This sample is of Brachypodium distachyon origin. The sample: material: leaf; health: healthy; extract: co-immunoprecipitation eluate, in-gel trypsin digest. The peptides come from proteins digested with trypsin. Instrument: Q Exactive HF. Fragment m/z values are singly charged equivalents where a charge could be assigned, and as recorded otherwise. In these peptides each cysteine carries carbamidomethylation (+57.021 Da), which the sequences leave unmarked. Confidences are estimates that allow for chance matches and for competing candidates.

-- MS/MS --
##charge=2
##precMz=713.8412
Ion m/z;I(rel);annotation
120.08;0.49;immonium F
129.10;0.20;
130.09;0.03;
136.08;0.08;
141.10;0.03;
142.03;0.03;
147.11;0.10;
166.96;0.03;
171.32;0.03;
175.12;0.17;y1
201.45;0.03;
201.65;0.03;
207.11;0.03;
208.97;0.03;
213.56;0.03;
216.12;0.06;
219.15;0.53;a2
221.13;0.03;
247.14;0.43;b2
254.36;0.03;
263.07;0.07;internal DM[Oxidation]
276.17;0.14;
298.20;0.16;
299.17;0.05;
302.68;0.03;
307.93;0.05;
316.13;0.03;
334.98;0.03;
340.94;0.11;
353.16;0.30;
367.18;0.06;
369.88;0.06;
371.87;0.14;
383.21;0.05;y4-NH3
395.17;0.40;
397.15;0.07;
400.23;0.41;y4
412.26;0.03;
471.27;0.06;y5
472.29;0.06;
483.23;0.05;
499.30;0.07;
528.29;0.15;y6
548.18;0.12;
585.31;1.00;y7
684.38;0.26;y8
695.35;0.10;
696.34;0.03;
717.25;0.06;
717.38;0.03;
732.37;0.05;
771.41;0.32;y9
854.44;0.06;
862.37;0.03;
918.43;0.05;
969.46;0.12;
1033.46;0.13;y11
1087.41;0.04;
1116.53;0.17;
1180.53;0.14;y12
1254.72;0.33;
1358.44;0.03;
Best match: VFFDM[Oxidation]SVGGAPAGR [0.99]
PTMs: oxidation on M5; Molecular formula: C63H95N17O19S; Calculated monoisotopic mass: 1425.6711 Da; Precursor error: -2.3 ppm; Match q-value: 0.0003; Source protein: Peptidyl-prolyl cis-trans isomerase (LOC100844579, I1HWJ6); Position in protein: 6-19; Organism: Brachypodium distachyon; Precursor neutral mass: 1425.668 Da